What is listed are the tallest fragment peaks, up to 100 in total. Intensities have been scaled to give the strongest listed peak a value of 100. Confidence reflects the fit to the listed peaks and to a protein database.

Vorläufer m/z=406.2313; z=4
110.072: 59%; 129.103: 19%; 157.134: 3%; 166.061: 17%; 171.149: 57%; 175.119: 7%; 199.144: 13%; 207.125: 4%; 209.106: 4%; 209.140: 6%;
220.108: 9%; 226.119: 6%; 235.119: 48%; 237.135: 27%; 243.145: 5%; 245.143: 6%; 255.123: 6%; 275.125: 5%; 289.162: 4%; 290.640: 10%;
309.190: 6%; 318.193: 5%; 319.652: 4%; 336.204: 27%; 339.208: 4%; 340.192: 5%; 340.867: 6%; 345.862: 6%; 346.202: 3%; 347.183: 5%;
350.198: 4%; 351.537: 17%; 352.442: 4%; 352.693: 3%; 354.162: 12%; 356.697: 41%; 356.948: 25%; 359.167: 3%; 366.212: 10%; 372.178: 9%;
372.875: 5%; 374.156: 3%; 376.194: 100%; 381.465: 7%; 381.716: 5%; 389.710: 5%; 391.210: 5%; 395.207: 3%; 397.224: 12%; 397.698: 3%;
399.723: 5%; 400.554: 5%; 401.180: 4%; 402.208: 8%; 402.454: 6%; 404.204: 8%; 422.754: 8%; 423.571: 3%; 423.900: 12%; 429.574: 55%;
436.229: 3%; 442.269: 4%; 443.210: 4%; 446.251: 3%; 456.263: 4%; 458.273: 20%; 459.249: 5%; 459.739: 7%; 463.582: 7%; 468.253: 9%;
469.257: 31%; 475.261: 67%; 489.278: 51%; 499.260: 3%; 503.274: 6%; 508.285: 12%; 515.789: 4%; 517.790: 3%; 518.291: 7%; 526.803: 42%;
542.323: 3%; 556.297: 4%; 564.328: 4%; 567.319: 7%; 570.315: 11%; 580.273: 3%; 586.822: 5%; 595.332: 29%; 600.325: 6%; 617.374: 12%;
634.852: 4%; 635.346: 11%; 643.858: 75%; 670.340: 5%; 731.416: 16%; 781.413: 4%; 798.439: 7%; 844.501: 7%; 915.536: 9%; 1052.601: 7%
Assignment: VVHPHHALNKISNR 99%
Modifications: none | Calculated mass: 1620.8961 Da | Error: +0.0 ppm | Observed mass: 1620.896 Da | Order not shown by the fragments: none
Marked peaks:
110.072 → imm(H)
171.149 → a2
175.119 → y1
199.144 → b2
207.125 → internal HP-CO
209.140 → internal VH-CO
235.119 → internal HP
237.135 → internal VH
243.145 → internal NK
245.143 → y4(2+)
275.125 → internal HH
289.162 → y2
309.190 → y5(2+)
318.193 → b3-H2O
336.204 → b3
351.537 → y9(3+)
356.697 → y12(4+)
356.948 → y12(4+)+i
359.167 → y3-NH3
366.212 → y6(2+)
372.178 → internal HPH
376.194 → y3
381.465 → y13(4+)
381.716 → y13(4+)+i
389.710 → b7(2+)
397.224 → y10(3+)
422.754 → y7(2+)
429.574 → y11(3+)
436.229 → internal HALN
446.251 → b8(2+)
458.273 → y8(2+)
459.249 → internal HHAL
475.261 → y12(3+)
489.278 → y4
503.274 → b9(2+)
508.285 → y13(3+)
518.291 → y9-NH3(2+)
526.803 → y9(2+)
542.323 → a5
556.297 → internal PHHAL
567.319 → b10(2+)
570.315 → b5
586.822 → y10-NH3(2+)
595.332 → y10(2+)
617.374 → y5
634.852 → y11-H2O(2+)
635.346 → y11-NH3(2+)
643.858 → y11(2+)
670.340 → internal PHHALN
731.416 → y6
844.501 → y7
915.536 → y8
1052.601 → y9

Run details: The sample: run type: standard. The fragments were produced by HCD. Source: synthetic peptides.